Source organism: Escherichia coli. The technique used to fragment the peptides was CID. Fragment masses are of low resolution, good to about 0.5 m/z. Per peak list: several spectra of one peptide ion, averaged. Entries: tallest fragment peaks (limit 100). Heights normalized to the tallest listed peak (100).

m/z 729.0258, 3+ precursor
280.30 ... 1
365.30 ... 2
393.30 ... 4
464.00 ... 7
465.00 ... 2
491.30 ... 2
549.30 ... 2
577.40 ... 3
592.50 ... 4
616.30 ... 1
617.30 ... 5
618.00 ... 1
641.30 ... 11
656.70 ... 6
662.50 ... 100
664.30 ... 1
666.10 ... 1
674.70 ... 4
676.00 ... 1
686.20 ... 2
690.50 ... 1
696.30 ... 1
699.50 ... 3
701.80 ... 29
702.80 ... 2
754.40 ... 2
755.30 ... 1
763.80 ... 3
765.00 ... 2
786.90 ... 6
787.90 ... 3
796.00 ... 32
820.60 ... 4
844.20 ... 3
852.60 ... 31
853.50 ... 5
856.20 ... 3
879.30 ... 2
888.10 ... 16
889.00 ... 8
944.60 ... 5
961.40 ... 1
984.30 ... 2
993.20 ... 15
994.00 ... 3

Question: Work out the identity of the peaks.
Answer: {"y10++": 617.30, "y13++ +ELD": 796.00, "y14++ +I": 852.60, "y15++ +A": 888.10, "y15+++": 592.50, "y16++ +L": 944.60, "y17++ +P": 993.20, "y17+++": 662.50, "y18+++ +A": 686.20, "y13-H2O++": 786.90, "b4-H2O+": 393.30, "b6-H2O+": 577.40}

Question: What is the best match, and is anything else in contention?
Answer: EAPLAIELDHDKVM[Oxidation]NM[Oxidation]QAK 0.99

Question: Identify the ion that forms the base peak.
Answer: The m/z 662.50 peak is y17+++, meaning the last 17 residues (PLAIELDHDKVMNMQAK), charge 3+.

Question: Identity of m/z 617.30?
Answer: That's y10++ at m/z 617.30, in other words the last 10 residues (HDKVMNMQAK), charge 2+.

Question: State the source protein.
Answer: Large ribosomal subunit protein bL25 (rplY, P68919), residues 35 to 53.

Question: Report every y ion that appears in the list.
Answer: y10, y13, y14, y15, y16, y17 and y18.